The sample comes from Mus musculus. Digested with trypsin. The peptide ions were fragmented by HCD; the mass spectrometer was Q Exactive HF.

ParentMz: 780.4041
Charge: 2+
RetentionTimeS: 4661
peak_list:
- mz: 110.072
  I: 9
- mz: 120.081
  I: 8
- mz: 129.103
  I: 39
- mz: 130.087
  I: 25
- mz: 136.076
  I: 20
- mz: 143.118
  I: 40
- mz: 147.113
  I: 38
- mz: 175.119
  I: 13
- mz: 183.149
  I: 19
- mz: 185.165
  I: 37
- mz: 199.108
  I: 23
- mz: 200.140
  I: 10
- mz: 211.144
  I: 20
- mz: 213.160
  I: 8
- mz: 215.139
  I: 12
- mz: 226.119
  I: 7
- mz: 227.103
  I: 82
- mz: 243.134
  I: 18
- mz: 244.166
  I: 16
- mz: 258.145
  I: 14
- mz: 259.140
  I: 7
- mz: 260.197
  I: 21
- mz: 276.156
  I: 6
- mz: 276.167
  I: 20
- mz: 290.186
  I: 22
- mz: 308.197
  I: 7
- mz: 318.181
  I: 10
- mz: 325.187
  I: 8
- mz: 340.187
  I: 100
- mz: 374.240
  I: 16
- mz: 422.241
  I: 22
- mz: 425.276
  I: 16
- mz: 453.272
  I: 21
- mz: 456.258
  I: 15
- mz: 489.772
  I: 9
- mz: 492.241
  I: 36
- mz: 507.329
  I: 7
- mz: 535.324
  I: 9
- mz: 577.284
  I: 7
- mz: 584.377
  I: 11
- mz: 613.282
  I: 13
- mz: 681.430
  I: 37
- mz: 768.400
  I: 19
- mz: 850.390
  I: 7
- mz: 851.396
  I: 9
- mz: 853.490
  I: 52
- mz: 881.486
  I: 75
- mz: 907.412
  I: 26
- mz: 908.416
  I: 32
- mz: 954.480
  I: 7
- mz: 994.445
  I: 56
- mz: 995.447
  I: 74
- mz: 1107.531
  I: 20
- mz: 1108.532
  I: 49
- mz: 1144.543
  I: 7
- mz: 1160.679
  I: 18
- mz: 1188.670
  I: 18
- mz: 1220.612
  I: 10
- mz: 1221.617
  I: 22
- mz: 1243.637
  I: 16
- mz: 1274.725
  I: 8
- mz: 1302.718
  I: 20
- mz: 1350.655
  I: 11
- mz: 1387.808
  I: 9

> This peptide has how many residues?
15 residues long.

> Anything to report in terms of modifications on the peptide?
None.

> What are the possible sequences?
#1 IPELLSGGSVDSETR | very high

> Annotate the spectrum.
340.187 = b3, 994.445 = y10, 492.241 = y4, 907.412 = y9, 453.272 = b4, 211.144 = b2, 1107.531 = y11, 276.167 = y2, 183.149 = a2, 425.276 = a4, 258.145 = int(LSG), 175.119 = y1, 1220.612 = y12, 259.140 = y2-NH3, 850.390 = y8

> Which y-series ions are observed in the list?
y1, y2, y4, y8, y9, y10, y11 and y12.

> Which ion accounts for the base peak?
mz=340.187; ion=b3; description=the first 3 residues (IPE), charge 1+